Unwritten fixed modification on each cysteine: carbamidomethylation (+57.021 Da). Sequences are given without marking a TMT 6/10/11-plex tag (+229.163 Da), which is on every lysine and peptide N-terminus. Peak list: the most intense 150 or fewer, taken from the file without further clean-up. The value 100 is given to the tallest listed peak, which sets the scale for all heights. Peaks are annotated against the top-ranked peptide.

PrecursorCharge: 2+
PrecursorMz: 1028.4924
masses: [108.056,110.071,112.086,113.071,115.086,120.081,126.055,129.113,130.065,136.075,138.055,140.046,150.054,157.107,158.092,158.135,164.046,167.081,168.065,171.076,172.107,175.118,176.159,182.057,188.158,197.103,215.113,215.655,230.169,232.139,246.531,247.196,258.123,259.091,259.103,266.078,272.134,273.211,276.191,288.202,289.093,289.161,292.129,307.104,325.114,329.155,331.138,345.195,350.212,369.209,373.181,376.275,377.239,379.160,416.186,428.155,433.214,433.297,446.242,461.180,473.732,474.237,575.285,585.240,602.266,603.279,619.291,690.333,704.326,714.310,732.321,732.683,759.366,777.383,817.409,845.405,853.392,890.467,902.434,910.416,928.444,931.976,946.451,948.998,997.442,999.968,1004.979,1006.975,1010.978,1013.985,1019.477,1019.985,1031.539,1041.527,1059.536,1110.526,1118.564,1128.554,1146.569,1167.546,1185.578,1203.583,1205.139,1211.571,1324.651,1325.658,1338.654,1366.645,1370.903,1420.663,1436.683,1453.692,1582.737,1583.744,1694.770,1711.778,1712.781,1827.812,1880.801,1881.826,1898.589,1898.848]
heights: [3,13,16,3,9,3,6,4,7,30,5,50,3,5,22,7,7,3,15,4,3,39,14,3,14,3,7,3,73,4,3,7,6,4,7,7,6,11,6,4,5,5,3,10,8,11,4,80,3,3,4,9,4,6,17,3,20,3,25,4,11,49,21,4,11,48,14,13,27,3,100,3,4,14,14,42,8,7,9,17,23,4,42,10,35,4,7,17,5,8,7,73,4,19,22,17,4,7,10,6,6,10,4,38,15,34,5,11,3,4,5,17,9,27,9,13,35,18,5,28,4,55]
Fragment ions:
imm(R-NH3) 112.086
imm(R) 129.113
imm(Y) 136.075
y_1-H2O 157.107
y_1-NH3 158.092
y_1 175.118
y_2-NH3 215.113
intact tag 230.169
y_2 232.139
int. AW 258.123
int. EE 259.091
int. SGGG 259.103
y_3-NH3 272.134
y_3 289.161
int. GYA 292.129
y_4-NH3 329.155
int. WSG 331.138
b_1 345.195
int. SGYA 379.160
y_5-NH3 416.186
y_5 433.214
a_2 446.242
b_2 474.237
a_3 575.285
y_6-NH3 602.266
b_3 603.279
y_6 619.291
y_7 690.333
a_4 704.326
b_4-H2O 714.310
b_4 732.321
a_5 817.409
b_5 845.405
y_8 853.392
y_9 910.416
b_6-H2O 928.444
b_6 946.451
y_10 997.442
parent-H2O++ 1019.477
parent-NH3++ 1019.985
a_7 1031.539
b_7-H2O 1041.527
b_7 1059.536
y_11 1110.526
b_8-H2O 1128.554
b_8 1146.569
b_9-H2O 1185.578
b_9 1203.583
y_12 1211.571
y_13 1324.651
a_10 1338.654
b_10 1366.645
y_14-NH3 1436.683
y_14 1453.692
y_15 1582.737
y_16-NH3 1694.770
y_16 1711.778
Interpretation: DEEEITLSGYAWSGGGR
Conf.: very strong
Modifications: only the fixed ones; Theoretical neutral mass: 2054.9748 Da; Backbone bonds with an ion: 15 of 16; Protein's organism: Nematostella vectensis; Neutral mass: 2054.970 Da

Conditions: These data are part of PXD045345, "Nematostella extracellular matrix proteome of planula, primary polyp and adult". Sampled organism(s): Nematostella vectensis. Conditions of this sample: material: decellularized mesoglea (extracellular matrix). Proteolysis: trypsin. The instrument was Q Exactive.